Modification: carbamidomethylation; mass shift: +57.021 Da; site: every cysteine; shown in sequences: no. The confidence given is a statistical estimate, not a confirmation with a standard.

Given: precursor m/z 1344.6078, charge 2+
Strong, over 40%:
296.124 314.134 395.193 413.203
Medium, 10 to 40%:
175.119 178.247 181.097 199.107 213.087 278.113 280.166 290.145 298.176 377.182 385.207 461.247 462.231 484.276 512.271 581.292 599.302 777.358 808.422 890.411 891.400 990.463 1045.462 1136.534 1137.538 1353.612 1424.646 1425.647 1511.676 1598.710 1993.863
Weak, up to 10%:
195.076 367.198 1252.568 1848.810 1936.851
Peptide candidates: {"DPTVVSPGSSYSSATDFVNWEATN[Deamidated]R": "98%"}
Theoretical neutral mass: 2687.1987 Da
Bond coverage: 18 of 24
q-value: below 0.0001
Neutral mass: 2687.201 Da
Stretches of unproven order: D1-P2, P7-S9, S10-Y11, W20-E21, A22-T23
Fragment assignments:
175.119,y_1
181.097,int PT-18
195.076,b_2-18
199.107,int PT
213.087,b_2
280.166,int PTV-18
290.145,y_2
296.124,b_3-18
298.176,int PTV
314.134,b_3
385.207,a_4
395.193,b_4-18
413.203,b_4
462.231,y_4
484.276,a_5
512.271,b_5
581.292,b_6-18
599.302,b_6
777.358,y_6
891.400,y_7
990.463,y_8
1045.462,y_19^2+
1137.538,y_9
1252.568,y_10
1353.612,y_11
1424.646,y_12
1425.647,y_12 iso1
1511.676,y_13
1598.710,y_14
1848.810,y_16

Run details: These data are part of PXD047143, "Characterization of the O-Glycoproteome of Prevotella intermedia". The sample analysed here came from Prevotella intermedia ATCC 25611 = DSM 20706. Recorded for this sample: strain: ATCC 25611. Proteolysis: trypsin. The spectra were recorded on Orbitrap Fusion Lumos.